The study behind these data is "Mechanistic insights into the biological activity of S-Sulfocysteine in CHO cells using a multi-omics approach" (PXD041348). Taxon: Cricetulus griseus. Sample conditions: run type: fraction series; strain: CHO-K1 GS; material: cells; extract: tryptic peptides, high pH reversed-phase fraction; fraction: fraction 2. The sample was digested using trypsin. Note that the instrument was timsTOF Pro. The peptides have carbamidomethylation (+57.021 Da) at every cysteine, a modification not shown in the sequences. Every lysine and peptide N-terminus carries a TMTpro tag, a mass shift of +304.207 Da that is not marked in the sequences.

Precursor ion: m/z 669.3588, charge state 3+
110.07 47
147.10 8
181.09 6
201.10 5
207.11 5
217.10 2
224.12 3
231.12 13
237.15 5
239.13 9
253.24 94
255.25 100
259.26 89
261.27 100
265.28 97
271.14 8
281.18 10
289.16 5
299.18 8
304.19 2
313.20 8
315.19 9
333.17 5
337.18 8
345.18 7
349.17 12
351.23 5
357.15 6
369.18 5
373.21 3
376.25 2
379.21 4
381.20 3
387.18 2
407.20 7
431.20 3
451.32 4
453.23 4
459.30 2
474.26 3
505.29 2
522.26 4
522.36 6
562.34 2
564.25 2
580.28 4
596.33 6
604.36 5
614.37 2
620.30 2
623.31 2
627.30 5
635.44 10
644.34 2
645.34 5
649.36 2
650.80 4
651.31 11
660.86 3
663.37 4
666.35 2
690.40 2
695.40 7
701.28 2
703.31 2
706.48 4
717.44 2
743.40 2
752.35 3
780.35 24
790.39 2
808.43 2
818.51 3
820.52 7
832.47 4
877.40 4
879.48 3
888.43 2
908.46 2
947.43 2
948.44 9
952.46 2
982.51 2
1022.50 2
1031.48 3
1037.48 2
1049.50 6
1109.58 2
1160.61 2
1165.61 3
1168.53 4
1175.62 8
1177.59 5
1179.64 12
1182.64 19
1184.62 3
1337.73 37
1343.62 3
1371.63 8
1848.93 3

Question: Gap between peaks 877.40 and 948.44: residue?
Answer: The step is 71.04; alanine (A) has residue mass 71.04 and matches it.

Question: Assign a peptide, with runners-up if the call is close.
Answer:
1) GCEEPATHNALAK | confident

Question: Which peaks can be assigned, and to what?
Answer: 451.32 [y1], 522.36 [y2], 635.44 [y3], 706.48 [y4], 820.52 [y5], 522.26 [b2], 651.31 [b3], 780.35 [b4], 877.40 [b5], 948.44 [b6], 1049.50 [b7], 650.80 [b9++], 1371.63 [b10], 1337.73 [y10-H2O], 1031.48 [b7-H2O], 1168.53 [b8-H2O], 623.31 [a3], 1343.62 [a10], 663.37 [precursor-H2O+++], 110.07 [imm(H)]